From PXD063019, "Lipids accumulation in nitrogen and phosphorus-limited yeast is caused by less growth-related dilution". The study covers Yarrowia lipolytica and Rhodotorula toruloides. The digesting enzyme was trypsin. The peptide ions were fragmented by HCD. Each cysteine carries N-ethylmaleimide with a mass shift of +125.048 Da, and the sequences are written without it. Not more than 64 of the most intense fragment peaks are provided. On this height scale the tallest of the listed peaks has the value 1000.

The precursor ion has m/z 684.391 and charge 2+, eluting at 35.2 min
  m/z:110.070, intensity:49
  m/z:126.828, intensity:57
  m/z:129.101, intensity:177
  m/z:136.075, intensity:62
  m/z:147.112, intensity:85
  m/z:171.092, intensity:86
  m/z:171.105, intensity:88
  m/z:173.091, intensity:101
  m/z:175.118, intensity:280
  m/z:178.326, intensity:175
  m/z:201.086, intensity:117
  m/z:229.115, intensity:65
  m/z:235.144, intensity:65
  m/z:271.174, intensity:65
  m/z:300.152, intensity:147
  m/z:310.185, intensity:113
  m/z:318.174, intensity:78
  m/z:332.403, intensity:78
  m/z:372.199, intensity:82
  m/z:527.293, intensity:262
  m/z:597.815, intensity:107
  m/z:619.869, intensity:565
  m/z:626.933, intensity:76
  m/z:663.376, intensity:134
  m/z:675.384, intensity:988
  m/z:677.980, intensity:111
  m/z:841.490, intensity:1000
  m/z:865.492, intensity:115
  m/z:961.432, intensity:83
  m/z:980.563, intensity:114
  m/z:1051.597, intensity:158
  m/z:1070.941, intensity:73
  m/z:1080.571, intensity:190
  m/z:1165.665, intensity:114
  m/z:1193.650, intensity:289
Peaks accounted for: 175.118 is y1+ +R, 841.490 is y8+, 619.869 is y12++, 201.086 is b2+ +EA, 300.152 is b3+ +V, 527.293 is b5+ +AR, 865.492 is b9+, 1080.571 is b11+ +SQ, 1193.650 is b12+ +L, 271.174 is y2-NH3+, 980.563 is y9-NH3+, 1051.597 is y10-NH3+, 173.091 is a2+, 1165.665 is a12+, 675.384 is precursor-H2O++
Shortlist: {"EAVARPAAVSQLR": "confident, 99%"}
PTMs: none; Molecular formula: C58H102N20O18; Explained intensity: 71%; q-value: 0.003; Measured neutral mass: 1366.767 Da